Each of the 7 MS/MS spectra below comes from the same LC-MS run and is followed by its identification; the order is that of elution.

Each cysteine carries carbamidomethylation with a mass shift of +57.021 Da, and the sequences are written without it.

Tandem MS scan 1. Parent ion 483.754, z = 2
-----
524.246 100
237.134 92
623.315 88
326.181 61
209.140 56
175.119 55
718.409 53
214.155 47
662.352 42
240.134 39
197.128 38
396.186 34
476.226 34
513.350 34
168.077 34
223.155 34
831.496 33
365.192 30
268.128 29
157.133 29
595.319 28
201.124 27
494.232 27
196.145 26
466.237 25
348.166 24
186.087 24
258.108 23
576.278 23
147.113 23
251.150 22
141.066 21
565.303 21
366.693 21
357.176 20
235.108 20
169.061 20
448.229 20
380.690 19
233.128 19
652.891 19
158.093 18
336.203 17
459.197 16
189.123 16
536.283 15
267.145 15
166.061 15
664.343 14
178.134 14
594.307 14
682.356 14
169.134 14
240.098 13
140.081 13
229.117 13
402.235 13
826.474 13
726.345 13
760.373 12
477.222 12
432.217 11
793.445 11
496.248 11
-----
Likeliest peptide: QGVEQVHVA
Match confidence: 0.98
Lower-ranked matches: none in contention
PTMs: none
Bonds covered: 4 of 8
What each peak is:
158.093 a2
168.077 b2-18
169.061 b2-17
186.087 b2
189.123 y2
267.145 b3-18
268.128 b3-17
326.181 y3
336.203 internal-VHV
357.176 internal-VEQ
365.192 internal-QVH
380.690 b7-18(2+)
396.186 b4-18
494.232 internal-EQVH
524.246 b5-18
536.283 y5-17
623.315 b6-18
664.343 y6-18
682.356 y6
760.373 b7-18

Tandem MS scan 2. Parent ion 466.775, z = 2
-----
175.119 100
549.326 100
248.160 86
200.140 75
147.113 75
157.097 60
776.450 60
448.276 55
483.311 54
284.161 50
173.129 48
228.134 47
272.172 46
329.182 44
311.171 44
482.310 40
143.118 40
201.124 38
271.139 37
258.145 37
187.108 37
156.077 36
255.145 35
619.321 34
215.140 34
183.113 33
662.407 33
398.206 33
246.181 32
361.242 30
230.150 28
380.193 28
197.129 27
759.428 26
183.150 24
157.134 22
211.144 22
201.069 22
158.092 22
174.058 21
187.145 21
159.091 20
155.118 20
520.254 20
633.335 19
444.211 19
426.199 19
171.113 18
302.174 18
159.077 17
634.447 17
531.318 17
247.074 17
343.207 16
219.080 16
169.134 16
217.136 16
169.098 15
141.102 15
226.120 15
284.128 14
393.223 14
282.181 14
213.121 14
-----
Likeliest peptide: GVNLTSLTK
Match confidence: 0.99
Lower-ranked matches: none in contention
PTMs: none
Bonds covered: 7 of 8
What each peak is:
147.113 y1
157.097 b2
230.150 y2-18
248.160 y2
271.139 b3
311.171 internal-NLT-18
329.182 internal-NLT
361.242 y3
448.276 y4
531.318 y5-18
549.326 y5
662.407 y6
759.428 y7-17
776.450 y7

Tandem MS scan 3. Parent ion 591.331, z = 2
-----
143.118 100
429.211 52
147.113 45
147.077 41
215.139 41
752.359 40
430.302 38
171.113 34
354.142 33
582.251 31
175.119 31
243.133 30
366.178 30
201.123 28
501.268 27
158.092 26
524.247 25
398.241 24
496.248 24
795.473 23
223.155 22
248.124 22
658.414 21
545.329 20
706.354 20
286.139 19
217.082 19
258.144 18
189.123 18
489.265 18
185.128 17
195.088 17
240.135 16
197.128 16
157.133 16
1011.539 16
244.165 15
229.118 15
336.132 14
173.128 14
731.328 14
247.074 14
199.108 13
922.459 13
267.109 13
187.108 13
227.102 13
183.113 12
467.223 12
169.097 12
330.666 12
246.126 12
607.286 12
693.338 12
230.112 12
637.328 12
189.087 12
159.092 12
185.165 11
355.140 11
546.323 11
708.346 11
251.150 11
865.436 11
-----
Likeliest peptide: GISEHIDLGIK
Match confidence: 0.99
Lower-ranked matches: none in contention
PTMs: none
Bonds covered: 9 of 10
What each peak is:
143.118 a2
147.113 y1
171.113 b2
240.135 b3-18
258.144 b3
286.139 internal-DLG
336.132 internal-SEH-18
354.142 internal-SEH
366.178 internal-HID
398.241 y7(2+)
430.302 y4
467.223 internal-ISEH
496.248 a5
524.247 b5
545.329 y5
637.328 b6
658.414 y6
752.359 b7
795.473 y7
865.436 b8
922.459 b9
1011.539 y9

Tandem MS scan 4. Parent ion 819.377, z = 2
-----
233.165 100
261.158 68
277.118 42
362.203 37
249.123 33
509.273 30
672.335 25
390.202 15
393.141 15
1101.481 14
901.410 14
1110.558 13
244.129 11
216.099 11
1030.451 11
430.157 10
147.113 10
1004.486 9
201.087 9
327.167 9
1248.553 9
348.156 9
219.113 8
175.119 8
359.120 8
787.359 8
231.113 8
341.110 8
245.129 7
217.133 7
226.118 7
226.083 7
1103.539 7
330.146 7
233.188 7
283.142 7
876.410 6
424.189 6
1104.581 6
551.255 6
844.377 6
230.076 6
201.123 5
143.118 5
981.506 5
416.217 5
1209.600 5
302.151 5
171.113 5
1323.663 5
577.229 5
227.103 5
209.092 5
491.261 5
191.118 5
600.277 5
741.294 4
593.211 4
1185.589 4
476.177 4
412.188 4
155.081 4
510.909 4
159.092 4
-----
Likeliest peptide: IFEFAENDYFTNK
Match confidence: 0.99
Lower-ranked matches: none in contention
PTMs: none
Bonds covered: 10 of 12
What each peak is:
147.113 y1
191.118 internal-FA-28
201.087 internal-AE
216.099 internal-TN
219.113 internal-FA
230.076 internal-ND
231.113 internal-FT-18
233.165 a2
244.129 y2-17
249.123 internal-FT
261.158 b2
277.118 internal-FE
330.146 internal-EFA-18
341.110 internal-END-18
348.156 internal-EFA
359.120 internal-END
362.203 y3
390.202 b3
393.141 internal-NDY
412.188 internal-YFT
424.189 internal-FEF
430.157 internal-AEND
491.261 y4-18
509.273 y4
672.335 y5
787.359 y6
901.410 y7
1030.451 y8
1101.481 y9
1248.553 y10

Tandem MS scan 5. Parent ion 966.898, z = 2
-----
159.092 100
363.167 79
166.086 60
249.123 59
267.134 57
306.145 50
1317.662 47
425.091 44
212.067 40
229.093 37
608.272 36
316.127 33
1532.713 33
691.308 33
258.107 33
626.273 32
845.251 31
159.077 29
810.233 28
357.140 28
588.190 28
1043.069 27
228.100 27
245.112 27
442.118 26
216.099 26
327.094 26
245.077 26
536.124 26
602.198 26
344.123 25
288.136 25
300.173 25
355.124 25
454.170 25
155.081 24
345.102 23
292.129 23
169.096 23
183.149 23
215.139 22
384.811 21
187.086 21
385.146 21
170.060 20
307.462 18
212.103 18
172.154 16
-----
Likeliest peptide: NNDDEQYIWESSAGGTF
Match confidence: 0.90
Lower-ranked matches: none in contention
PTMs: none
Bonds covered: 6 of 16
What each peak is:
159.077 internal-SA
159.092 Imm-W
166.086 y1
212.067 b2-17
216.099 internal-SAG
229.093 b2
245.077 internal-DE
249.123 y2-18
258.107 internal-EQ
267.134 y2
292.129 internal-QY
300.173 internal-IW
306.145 y3-18
316.127 a3
327.094 b3-17
344.123 b3
345.102 internal-NDD
363.167 y4-18
442.118 b4-17
588.190 b5
608.272 y7-18
626.273 y7

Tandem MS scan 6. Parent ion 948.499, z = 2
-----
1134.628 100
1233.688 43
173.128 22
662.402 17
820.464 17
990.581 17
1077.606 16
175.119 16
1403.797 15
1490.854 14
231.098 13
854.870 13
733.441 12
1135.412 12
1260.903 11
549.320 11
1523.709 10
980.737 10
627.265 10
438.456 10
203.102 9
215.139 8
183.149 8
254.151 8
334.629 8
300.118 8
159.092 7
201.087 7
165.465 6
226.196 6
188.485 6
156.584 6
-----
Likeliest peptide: TESSSGLVGSGLSAIGGLFR selected as M+1
Match confidence: 0.99
Lower-ranked matches: none in contention
PTMs: none
Bonds covered: 12 of 19
What each peak is:
175.119 y1
203.102 a2
231.098 b2
300.118 b3-18
549.320 y5
662.402 y6
733.441 y7
820.464 y8
990.581 y10
1077.606 y11
1134.628 y12
1233.688 y13
1403.797 y15
1490.854 y16

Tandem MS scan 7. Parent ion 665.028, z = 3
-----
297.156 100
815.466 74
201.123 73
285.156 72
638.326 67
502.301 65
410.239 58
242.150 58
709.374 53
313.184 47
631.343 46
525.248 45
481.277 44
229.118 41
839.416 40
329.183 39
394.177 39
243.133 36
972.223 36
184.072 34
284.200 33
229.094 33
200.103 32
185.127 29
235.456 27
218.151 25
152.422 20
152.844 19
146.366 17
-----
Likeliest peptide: NNPAQLAEVLQALEGVQAK
Match confidence: 0.90
Lower-ranked matches: none in contention
PTMs: none
Bonds covered: 7 of 18
What each peak is:
201.123 y2-17
218.151 y2
229.094 b2
285.156 internal-GVQ
297.156 internal-PAQ
329.183 y3-17
410.239 internal-PAQL
481.277 internal-PAQLA
502.301 y5
525.248 b5
631.343 y6
638.326 b6
815.466 y8

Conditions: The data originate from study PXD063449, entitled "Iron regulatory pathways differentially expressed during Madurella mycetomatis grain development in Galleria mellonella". The sample was obtained from Madurella mycetomatis. Sample conditions: strain: MM55; material: mycelia; treatment: iron limitation; time: 7 days; medium: iron-deplete yeast nitrogen base with glucose and glutamine, pH 6.5; extract: SDS lysate, FASP tryptic digest. The digestion used trypsin. Which instrument and fragmentation? Q Exactive and HCD.